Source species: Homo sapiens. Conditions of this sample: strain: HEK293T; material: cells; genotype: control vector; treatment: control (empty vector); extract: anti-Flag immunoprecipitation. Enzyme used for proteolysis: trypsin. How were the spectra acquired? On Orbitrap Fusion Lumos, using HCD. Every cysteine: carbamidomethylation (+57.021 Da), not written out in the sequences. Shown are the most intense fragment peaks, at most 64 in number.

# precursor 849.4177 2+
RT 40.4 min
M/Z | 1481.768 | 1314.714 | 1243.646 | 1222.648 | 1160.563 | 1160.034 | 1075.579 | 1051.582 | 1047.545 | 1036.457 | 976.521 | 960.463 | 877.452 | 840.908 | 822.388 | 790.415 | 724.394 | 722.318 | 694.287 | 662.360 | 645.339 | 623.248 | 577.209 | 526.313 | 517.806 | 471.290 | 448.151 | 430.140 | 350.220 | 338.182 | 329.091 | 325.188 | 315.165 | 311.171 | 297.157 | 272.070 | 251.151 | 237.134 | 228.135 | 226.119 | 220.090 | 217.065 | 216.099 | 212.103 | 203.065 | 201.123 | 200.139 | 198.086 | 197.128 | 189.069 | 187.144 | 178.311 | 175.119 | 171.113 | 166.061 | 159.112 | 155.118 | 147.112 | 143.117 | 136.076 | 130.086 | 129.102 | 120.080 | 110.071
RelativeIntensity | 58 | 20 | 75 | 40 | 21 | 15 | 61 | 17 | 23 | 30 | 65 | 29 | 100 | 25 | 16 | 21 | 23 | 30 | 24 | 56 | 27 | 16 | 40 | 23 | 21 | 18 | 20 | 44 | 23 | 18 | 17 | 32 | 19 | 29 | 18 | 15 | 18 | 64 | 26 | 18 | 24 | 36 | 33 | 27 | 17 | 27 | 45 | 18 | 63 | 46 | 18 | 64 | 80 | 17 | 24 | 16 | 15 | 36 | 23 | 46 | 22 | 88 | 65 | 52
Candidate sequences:
1) M[+15.9949]S[-18.0106]TGTFVVSQPLNYR	moderate, 80%
Annotation:
* 120.080 = Imm-F
* 136.076 = Imm-Y
* 175.119 = y1
* 189.069 = a2
* 217.065 = b2
* 297.157 = int(VSQ-H2O)
* 315.165 = int(VSQ)
* 325.188 = int(PLN)
* 338.182 = y2
* 623.248 = b6
* 645.339 = y5-NH3
* 662.360 = y5
* 722.318 = b7
* 790.415 = y6
* 840.908 = prec-NH3²⁺
* 877.452 = y7
* 976.521 = y8
* 1075.579 = y9
* 1222.648 = y10
* 1481.768 = y13